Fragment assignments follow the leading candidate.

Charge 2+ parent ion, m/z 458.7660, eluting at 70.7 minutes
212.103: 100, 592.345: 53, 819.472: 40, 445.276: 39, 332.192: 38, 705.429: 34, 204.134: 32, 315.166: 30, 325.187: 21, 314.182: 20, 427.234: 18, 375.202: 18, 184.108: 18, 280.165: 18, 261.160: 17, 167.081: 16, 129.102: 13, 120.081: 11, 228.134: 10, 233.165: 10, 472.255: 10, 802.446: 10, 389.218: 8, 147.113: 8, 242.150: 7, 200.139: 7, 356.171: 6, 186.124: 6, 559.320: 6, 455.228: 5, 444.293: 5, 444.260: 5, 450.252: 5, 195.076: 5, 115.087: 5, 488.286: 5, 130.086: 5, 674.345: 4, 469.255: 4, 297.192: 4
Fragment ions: 147.113 (y1 +K), 204.134 (y2 +G), 332.192 (y3 +Q), 445.276 (y4 +I), 592.345 (y5 +F), 705.429 (y6 +I), 819.472 (y7 +N), 212.103 (b2 +PN), 325.187 (b3 +I), 472.255 (b4 +F), 129.102 (y1-H2O), 130.086 (y1-NH3), 186.124 (y2-H2O), 314.182 (y3-H2O), 315.166 (y3-NH3), 802.446 (y7-NH3), 195.076 (b2-NH3), 455.228 (b4-NH3), 184.108 (a2), 297.192 (a3), 444.260 (a4), 450.252 (precursor-NH3++), 200.139 (internal NI-CO), 228.134 (internal NI), 233.165 (internal IF-CO), 242.150 (internal IQ), 261.160 (internal IF), 375.202 (internal NIF), 389.218 (internal FIQ), 488.286 (internal NIFI), 120.081 (immonium F)
Peptide call: PNIFIQGK
Probability correct: 99%
PTMs: none | Formula: C43H69N11O11 | Mass error: -0.4 ppm | Matched intensity: 88% | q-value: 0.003 | Measured neutral mass: 915.517 Da | Cleavage: one end was not made by the enzyme | Stretches of unproven order: none

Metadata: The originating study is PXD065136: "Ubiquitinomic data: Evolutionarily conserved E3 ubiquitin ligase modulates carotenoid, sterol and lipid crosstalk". Organism of origin: Phaffia rhodozyma. Sample details: strain: CBS 6938; material: cells; time: 12 h culture; extract: K-ε-GG ubiquitin remnant peptide enrichment. Cleavage enzyme: trypsin. MS instrument: Q Exactive HF-X | fragmentation: HCD.